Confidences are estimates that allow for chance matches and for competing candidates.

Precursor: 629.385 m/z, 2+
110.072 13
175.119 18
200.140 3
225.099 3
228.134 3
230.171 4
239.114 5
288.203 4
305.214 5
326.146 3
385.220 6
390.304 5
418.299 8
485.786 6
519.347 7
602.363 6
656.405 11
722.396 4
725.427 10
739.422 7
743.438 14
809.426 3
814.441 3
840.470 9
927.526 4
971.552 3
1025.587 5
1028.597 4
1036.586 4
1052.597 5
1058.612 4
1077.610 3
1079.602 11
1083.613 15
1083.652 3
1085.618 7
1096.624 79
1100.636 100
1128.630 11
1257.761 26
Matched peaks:
110.072 → imm(H)
175.119 → y1
288.203 → y2
305.214 → whole tag
326.146 → int. THS
385.220 → y3-17
390.304 → a1
418.299 → b1
485.786 → b6^2+
519.347 → b2
602.363 → y5
656.405 → b3
722.396 → y6-17
725.427 → b4-18
739.422 → y6
743.438 → b4
840.470 → y7
1083.652 → b7
1257.761 → precursor
Call: [+304.2071]-LTHSLNIR
ID confidence: firm, 99%
Other contenders: none
Mods: a TMTpro tag on the N-terminus | Theoretical neutral mass: 1256.7526 Da | Intensity explained: 37% | Bonds covered: 6 of 7 | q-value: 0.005 | From protein: Titin (TTN, Q8WZ42) | Location: 3021-3028 | Organism: Homo sapiens

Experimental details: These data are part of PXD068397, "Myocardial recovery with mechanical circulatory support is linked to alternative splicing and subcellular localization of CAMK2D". The sample derives from Homo sapiens. The study seeks molecular signatures of myocardial recovery (reverse remodeling) after left ventricular assist device support in heart failure. Paired pre- and post-LVAD myocardial samples from responders and non-responders, plus non-failing control hearts, were profiled by RNA-seq and TMT proteomics and phosphoproteomics, with follow-up in rodent cardiomyocytes and engineered heart tissues. Digested with trypsin. Analysis was carried out on Q Exactive HF-X. The software merged each recognised isotope cluster into one peak at charge 1.